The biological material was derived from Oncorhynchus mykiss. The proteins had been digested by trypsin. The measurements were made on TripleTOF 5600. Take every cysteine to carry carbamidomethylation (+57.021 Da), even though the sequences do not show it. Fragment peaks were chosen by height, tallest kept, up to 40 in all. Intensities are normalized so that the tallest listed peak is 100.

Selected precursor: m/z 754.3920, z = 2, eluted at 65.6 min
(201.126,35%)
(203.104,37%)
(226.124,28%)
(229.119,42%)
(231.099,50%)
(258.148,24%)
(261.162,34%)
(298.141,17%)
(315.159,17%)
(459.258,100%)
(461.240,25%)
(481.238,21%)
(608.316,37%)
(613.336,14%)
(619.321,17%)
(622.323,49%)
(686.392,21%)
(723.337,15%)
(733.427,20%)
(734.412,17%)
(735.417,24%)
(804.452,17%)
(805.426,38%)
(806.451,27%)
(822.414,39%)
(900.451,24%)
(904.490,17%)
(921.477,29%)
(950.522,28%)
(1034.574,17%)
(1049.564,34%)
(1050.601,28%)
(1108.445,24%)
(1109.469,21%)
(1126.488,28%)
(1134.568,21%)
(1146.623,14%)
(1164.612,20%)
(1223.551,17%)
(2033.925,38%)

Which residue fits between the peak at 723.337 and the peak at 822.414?
Between the peaks lies a gap of 99.077, matching valine (V), for which the residue mass is 99.068.

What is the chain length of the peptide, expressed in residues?
Length: 12 residues.

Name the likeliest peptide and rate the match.
TELDKVVDFWQK, probability 99%

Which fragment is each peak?
203.10 [a2]; 231.10 [b2]; 258.15 [y2-NH3]; 461.24 [y7^2]; 608.32 [y4]; 723.34 [y5]; 822.41 [y6]; 900.45 [b8]; 921.48 [y7]; 1049.56 [y8]; 1164.61 [y9]